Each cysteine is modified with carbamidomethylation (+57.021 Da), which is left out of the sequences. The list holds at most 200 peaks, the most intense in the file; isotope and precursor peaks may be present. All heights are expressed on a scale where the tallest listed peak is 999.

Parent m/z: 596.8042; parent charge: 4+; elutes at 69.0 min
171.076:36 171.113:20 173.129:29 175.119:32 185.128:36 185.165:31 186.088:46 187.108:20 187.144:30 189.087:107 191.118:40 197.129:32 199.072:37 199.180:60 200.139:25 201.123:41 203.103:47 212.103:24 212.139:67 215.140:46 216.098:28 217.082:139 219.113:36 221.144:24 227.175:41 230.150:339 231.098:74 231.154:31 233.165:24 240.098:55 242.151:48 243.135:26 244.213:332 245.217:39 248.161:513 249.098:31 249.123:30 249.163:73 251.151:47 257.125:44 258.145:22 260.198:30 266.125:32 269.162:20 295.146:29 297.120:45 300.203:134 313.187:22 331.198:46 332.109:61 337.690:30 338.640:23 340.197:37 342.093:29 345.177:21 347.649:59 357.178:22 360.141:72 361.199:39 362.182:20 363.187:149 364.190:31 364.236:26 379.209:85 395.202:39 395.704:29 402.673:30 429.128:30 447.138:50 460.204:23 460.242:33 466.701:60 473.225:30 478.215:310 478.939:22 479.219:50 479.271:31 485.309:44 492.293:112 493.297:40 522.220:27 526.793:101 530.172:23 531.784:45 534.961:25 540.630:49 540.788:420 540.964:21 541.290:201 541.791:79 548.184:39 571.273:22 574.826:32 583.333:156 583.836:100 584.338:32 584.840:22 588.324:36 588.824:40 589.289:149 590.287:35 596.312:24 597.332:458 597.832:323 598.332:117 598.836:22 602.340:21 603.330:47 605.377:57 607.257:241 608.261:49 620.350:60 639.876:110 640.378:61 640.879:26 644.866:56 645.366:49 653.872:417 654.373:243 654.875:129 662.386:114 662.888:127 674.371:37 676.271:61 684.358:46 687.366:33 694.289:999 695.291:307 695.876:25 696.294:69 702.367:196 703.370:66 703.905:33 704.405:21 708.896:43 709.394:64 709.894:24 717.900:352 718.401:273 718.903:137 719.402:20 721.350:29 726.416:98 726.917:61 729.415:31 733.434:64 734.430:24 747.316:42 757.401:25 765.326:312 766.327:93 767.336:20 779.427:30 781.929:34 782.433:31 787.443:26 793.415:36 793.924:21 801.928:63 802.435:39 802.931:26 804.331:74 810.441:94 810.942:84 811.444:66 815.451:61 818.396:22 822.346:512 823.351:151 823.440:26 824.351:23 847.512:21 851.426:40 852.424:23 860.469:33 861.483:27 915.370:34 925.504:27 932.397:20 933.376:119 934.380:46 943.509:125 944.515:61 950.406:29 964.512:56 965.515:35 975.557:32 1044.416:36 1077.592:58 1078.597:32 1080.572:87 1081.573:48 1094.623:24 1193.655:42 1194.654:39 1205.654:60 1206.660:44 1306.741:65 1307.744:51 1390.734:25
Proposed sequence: TKTEEIIQHLLQQGASEDDTK
Estimated probability: 99%
Next best: n/a
Mods: none
Error: +0.4 ppm
Backbone bonds with an ion: 18 of 20
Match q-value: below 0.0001
Protein's organism: Entamoeba histolytica
Observed mass: 2383.188 Da
Assignments: 186.088 = internal QG, 189.087 = internal SE-CO, 199.072 = internal SE-H2O, 199.180 = internal II-CO, 212.139 = b2-H2O+, 215.140 = internal EI-CO, 216.098 = internal GAS, 217.082 = internal SE, 227.175 = internal II, 230.150 = b2+, 231.098 = y4-NH3++, 231.154 = b2+ isotope, 242.151 = internal IQ, 243.135 = internal EI, 248.161 = y2+, 249.163 = y2+ isotope, 251.151 = internal HL, 257.125 = internal QQ, 266.125 = internal QH, 295.146 = b5++, 313.187 = b3-H2O+, 331.198 = b3+, 332.109 = internal SED, 338.640 = y6-H2O++, 345.177 = y3-H2O+, 347.649 = y6++, 360.141 = internal TEE, 363.187 = y3+, 364.190 = y3+ isotope, 364.236 = internal HLL, 379.209 = internal IQH, 402.673 = y8-H2O++, 447.138 = internal SEDD, 460.204 = y4-H2O+, 460.242 = b4+, 466.701 = y9-H2O++, 473.225 = internal TEEI, 478.215 = y4+, 478.939 = b12+++, 479.219 = y4+ isotope, 479.271 = b12+++ isotope, 492.293 = internal IIQH, 493.297 = internal IIQH isotope, 531.784 = b9-H2O++, 540.630 = b14+++, 540.788 = b9++, 540.964 = b14+++ isotope, 541.290 = b9++ isotope, 541.791 = b9++ 2nd isotope, 571.273 = b5-H2O+, 588.324 = b10-H2O++, 588.824 = b10-H2O++ isotope, 589.289 = b5+, 590.287 = b5+ isotope, 607.257 = y5+, 608.261 = y5+ isotope, 644.866 = b11-H2O++, 645.366 = b11-H2O++ isotope, 653.872 = b11++, 654.373 = b11++ isotope, 654.875 = b11++ 2nd isotope, 674.371 = a6+, 684.358 = b6-H2O+, 694.289 = y6+, 695.291 = y6+ isotope, 696.294 = y6+ 2nd isotope, 702.367 = b6+, 703.370 = b6+ isotope, 708.896 = b12-H2O++, 709.394 = b12-NH3++, 709.894 = b12-NH3++ isotope, 717.900 = b12++, 718.401 = b12++ isotope, 718.903 = b12++ 2nd isotope, 719.402 = b12++ 3rd isotope, 721.350 = y13++, 747.316 = y7-H2O+, 765.326 = y7+, 766.327 = y7+ isotope, 767.336 = y7+ 2nd isotope, 781.929 = b13++, 782.433 = b13++ isotope, 801.928 = b14-NH3++, 802.435 = b14-NH3++ isotope, 802.931 = b14-NH3++ 2nd isotope, 804.331 = y8-H2O+, 810.441 = b14++, 810.942 = b14++ isotope, 811.444 = b14++ 2nd isotope, 815.451 = b7+, 822.346 = y8+, 823.351 = y8+ isotope, 824.351 = y8+ 2nd isotope, 925.504 = b8-H2O+, 932.397 = y9-H2O+, 933.376 = y9-NH3+, 934.380 = y9-NH3+ isotope, 943.509 = b8+, 944.515 = b8+ isotope, 950.406 = y9+, 1080.572 = b9+, 1081.573 = b9+ isotope, 1193.655 = b10+, 1194.654 = b10+ isotope, 1306.741 = b11+, 1307.744 = b11+ isotope

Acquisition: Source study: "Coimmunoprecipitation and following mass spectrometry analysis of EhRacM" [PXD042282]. The sample originates from Entamoeba histolytica HM-1:IMSS. Recorded for this sample: strain: HM-1:IMSS; material: trophozoites; genotype: empty vector (pEhEx-HA mock); treatment: DSP crosslinking; medium: BIS medium; extract: anti-HA co-immunoprecipitation eluate. Protease for the digest: trypsin. Instrument used: Orbitrap Fusion Lumos.